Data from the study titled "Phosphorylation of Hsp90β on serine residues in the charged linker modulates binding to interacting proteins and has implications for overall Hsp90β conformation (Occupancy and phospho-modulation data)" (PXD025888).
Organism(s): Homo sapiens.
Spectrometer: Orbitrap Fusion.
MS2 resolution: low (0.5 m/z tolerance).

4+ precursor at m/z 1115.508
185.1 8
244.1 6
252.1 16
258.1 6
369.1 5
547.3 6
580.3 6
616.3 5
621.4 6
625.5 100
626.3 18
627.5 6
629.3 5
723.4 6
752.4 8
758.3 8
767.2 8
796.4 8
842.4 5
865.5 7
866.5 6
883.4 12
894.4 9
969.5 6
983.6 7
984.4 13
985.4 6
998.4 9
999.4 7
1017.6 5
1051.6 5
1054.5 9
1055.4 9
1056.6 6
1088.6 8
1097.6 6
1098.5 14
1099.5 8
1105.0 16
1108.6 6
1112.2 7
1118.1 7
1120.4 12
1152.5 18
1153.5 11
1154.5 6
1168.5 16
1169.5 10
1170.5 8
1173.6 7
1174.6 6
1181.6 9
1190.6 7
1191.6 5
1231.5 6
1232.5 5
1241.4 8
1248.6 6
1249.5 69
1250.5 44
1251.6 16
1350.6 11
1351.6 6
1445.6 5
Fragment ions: no assignments
Shortlist: no reliable match